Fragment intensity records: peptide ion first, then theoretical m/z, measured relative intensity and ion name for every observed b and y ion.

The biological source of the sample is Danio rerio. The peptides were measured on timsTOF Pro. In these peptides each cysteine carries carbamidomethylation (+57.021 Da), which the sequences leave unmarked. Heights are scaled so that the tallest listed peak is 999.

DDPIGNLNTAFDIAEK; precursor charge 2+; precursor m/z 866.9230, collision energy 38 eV
276.155[683] y2
328.114[789] b3
347.193[802] y3
441.198[605] b4
460.277[447] y4
498.219[447] b5
575.304[907] y5
612.262[592] b6
722.372[880] y6
725.346[710] b7
793.409[500] y7
839.389[276] b8
894.457[131] y8
1008.500[999] y9
1121.584[342] y10
1158.543[263] b11
1235.627[263] y11

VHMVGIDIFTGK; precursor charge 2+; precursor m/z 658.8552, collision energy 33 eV
147.113[49] y1
204.134[358] y2
237.135[478] b2
305.182[315] y3
368.175[939] b3
452.250[999] y4
467.243[125] b4
524.265[206] b5
565.334[331] y5
637.349[49] b6
680.361[271] y6
752.376[109] b7
793.445[103] y7
850.467[266] y8
865.460[147] b8
949.535[391] y9
1012.528[147] b9
1080.576[217] y10

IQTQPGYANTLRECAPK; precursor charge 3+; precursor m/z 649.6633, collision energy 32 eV
242.150[109] b2
244.166[130] y2
315.203[109] y3
343.198[116] b3
471.256[101] b4
475.233[109] y4
544.779[121] y9^2
580.298[188] y10^2
604.276[99] y5
661.830[118] y11^2
690.340[60] y12^2
738.867[999] y13^2
760.377[27] y6
802.896[113] y14^2
853.420[381] y15^2
873.461[58] y7
900.939[104] b16^2
917.449[113] y16^2
974.509[80] y8
1088.552[29] y9
1159.589[77] y10
1379.674[147] y12

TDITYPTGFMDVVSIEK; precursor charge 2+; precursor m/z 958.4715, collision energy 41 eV
330.166[617] b3
389.239[592] y3
431.214[999] b4
476.271[555] y4
575.340[123] y5
594.277[296] b5
674.408[432] y6
691.330[629] b6
789.435[111] y7
1067.544[111] y9
1124.566[604] y10
1322.666[111] y12

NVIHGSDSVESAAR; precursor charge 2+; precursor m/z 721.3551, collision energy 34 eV
214.119[388] b2
327.203[999] b3
404.225[423] y4
464.262[564] b4
521.283[282] b5
533.268[106] y5
608.315[118] b6
632.336[106] y6
719.368[411] y7
723.342[494] b7
834.395[141] y8
909.442[106] b9
921.427[611] y9
978.449[670] y10
1115.508[552] y11
1125.517[447] b11
1228.592[106] y12

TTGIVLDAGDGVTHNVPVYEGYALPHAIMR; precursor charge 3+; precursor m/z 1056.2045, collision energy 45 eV
260.124[571] b3
373.208[598] b4
419.242[428] y7^2
419.243[178] y3
472.277[80] b5
490.281[455] y4
585.361[223] b6
627.340[589] y5
629.324[687] y11^2
700.388[89] b7
710.856[642] y12^2
724.392[606] y6
726.360[812] b15^2
771.425[178] b8
775.894[508] b16^2
808.916[963] y14^2
824.420[624] b17^2
828.446[740] b9
837.476[589] y7
858.451[357] y15^2
873.955[366] b18^2
908.513[321] y8
915.472[241] y16^2
943.473[740] b10
955.486[508] b19^2
984.001[999] y17^2
1000.495[80] b11
1020.008[98] b20^2
1034.525[490] y18^2
1048.518[223] b21^2
1071.577[89] y9
1099.563[80] b12
1112.570[428] y20^2
1128.598[250] y10
1130.050[268] b22^2
1165.569[205] b23^2
1170.084[401] y21^2
1198.594[366] y22^2
1200.611[294] b13
1222.111[294] b24^2
1234.113[419] y23^2
1257.641[196] y11
1291.626[669] y24^2
1339.167[410] b26^2
1348.168[571] y25^2
1374.685[419] b27^2
1397.703[348] y26^2
1420.704[98] y12
1431.227[518] b28^2
1451.713[80] b15
1550.781[384] b16
1616.825[80] y14

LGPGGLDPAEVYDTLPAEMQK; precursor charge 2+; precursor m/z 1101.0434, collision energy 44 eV
275.171[617] y2
325.187[429] b4
382.208[359] b5
406.212[866] y3
495.293[663] b6
535.254[156] y4
610.320[827] b7
703.344[999] y6
707.372[226] b8
778.409[453] b9
816.428[172] y7
907.452[398] b10
917.476[242] y8
1006.520[148] b11
1032.503[421] y9
1195.566[773] y10
1294.635[180] y11
1385.658[70] b14
1498.742[289] b15
1591.767[86] y14

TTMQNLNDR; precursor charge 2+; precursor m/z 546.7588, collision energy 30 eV
290.146[363] y2
334.143[178] b3
404.189[146] y3
462.202[172] b4
517.273[999] y4
576.245[286] b5
631.316[223] y5
689.329[267] b6
759.374[369] y6
890.415[356] y7